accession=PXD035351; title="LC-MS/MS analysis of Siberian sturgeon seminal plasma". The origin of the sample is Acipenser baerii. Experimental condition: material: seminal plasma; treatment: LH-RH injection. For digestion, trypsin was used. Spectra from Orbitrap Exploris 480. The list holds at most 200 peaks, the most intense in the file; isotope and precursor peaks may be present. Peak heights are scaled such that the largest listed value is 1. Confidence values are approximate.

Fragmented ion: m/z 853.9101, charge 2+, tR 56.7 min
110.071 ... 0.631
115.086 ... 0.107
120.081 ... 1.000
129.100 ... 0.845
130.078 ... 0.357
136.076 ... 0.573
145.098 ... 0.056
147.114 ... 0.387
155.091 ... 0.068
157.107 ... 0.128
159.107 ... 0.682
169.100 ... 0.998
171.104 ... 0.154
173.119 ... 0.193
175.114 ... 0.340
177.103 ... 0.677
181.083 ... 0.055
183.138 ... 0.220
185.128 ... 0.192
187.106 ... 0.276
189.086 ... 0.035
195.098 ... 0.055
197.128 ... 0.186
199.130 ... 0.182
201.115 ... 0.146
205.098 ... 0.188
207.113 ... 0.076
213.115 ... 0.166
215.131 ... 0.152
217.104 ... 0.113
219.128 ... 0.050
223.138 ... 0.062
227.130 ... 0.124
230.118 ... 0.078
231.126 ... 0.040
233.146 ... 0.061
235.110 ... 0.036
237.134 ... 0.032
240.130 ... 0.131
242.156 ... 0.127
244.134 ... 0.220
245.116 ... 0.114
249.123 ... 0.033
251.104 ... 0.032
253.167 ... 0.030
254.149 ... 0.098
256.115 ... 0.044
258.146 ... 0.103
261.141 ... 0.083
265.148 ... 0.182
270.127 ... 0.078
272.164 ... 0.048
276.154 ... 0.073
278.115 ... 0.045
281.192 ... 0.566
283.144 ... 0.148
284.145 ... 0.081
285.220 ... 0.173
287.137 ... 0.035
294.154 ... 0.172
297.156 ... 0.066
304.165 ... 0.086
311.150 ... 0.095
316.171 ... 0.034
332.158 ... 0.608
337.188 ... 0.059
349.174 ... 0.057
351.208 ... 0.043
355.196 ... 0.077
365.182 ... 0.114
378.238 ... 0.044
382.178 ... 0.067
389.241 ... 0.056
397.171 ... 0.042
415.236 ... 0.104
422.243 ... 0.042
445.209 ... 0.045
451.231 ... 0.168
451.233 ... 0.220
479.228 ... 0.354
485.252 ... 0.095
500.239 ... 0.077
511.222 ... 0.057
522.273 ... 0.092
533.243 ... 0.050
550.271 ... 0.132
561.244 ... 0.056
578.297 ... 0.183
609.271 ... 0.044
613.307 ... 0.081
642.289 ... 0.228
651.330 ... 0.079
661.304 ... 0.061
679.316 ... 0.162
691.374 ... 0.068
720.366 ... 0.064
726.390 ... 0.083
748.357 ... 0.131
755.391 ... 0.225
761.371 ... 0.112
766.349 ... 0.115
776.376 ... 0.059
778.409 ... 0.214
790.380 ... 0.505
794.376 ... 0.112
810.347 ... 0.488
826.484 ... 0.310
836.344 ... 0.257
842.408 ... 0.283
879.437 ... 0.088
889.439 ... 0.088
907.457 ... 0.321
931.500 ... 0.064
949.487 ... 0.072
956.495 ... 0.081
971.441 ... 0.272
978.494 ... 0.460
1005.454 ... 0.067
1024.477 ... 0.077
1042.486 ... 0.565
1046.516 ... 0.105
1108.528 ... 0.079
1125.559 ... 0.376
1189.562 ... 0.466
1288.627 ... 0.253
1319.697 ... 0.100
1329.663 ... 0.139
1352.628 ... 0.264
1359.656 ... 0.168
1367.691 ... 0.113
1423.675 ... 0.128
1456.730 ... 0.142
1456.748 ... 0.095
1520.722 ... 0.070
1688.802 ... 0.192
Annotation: 147.114 is y1, 294.154 is y2, 365.182 is y3, 479.228 is y4, 642.289 is y5, 755.391 is y6, 842.408 is y7, 971.441 is y8, 1042.486 is y9, 1189.562 is y10, 1352.628 is y11, 1423.675 is y12, 1520.722 is y13, 187.106 is b2, 355.196 is b4, 578.297 is y5-64, 691.374 is y6-64, 778.409 is y7-64, 907.457 is y8-64, 978.494 is y9-64, 1024.477 is y9-18, 1125.559 is y10-64, 1288.627 is y11-64, 1359.656 is y12-64, 169.100 is b2-18, 337.188 is b4-18, 332.158 is int(PAY), 382.178 is int(AYF), 511.222 is int(YFAE), 120.081 is immonium F, 136.076 is immonium Y
Match: SVPAYFAESLYNAM(+15.99)K
Reliability: 99%
PTMs: oxidation on M14
Molecular formula: C78H115N17O24S
Theoretical neutral mass: 1705.8022 Da
Mass error: +2.0 ppm
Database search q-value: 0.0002
Precursor neutral mass: 1705.806 Da